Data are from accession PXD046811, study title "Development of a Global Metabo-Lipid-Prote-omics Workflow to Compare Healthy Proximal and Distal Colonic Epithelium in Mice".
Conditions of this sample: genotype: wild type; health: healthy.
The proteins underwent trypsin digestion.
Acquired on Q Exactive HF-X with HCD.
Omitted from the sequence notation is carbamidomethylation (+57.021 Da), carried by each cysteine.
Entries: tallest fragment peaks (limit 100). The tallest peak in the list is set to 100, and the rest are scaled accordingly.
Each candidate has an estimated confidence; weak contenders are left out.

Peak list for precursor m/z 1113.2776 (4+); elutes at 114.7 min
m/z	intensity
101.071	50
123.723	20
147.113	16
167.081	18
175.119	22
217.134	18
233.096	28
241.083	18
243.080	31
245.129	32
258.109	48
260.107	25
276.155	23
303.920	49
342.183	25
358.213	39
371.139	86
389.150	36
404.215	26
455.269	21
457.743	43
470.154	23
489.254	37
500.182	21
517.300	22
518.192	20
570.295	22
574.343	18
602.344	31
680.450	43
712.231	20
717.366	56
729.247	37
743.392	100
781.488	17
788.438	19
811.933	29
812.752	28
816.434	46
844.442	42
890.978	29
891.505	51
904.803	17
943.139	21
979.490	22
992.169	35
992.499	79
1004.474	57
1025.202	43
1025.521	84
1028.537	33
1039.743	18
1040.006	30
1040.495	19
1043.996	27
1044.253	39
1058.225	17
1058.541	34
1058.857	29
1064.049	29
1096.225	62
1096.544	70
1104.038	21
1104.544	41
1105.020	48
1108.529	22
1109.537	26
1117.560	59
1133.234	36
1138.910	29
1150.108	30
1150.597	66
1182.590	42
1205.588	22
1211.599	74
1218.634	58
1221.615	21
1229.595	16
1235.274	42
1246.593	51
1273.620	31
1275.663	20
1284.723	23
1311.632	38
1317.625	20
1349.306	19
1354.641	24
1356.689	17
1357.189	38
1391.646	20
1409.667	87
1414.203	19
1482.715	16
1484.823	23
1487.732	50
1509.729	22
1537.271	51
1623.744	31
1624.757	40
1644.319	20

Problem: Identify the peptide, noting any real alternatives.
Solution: EMQENDASMQNVVFDYLHATAFQGTPLAQAVEGPSENVRR (0.99)

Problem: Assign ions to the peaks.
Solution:
175.119: y1 +R
457.743: y8^2
811.933: y15^2
890.978: y17^2 +GT
1028.537: y19^2 +FQ
1064.049: y20^2 +A
743.392: y21^3 +T
1150.108: y22^2 +A
1218.634: y23^2 +H
812.752: y23^3
1356.689: y25^2 +YL
904.803: y25^3
1414.203: y26^2 +D
943.139: y26^3
1487.732: y27^2 +F
992.169: y27^3
1537.271: y28^2 +V
1025.202: y28^3
1058.225: y29^3 +V
1096.225: y30^3 +N
1138.910: y31^3 +Q
1182.590: y32^3 +M
1211.599: y33^3 +S
1235.274: y34^3 +A
1273.620: y35^3 +D
1311.632: y36^3 +N
1354.641: y37^3 +E
389.150: b3 +EMQ
518.192: b4 +E
1025.521: y9-H2O
243.080: b2-H2O
371.139: b3-H2O
500.182: b4-H2O
729.247: b6-H2O
233.096: a2
101.071: imm(Q)
992.499: y27^3 M+1
1357.189: y25^2 M+1

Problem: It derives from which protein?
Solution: Cytochrome b-c1 complex subunit 1, mitochondrial (Uqcrc1, Q9CZ13), residues 171 to 210.

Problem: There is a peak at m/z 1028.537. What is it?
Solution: m/z 1028.537 is assigned as y19^2, that is, the last 19 residues (FQGTPLAQAVEGPSENVRR), charge 2+.

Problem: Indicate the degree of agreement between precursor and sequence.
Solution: A theoretical m/z of 1113.2761 puts the error at +1.3 ppm.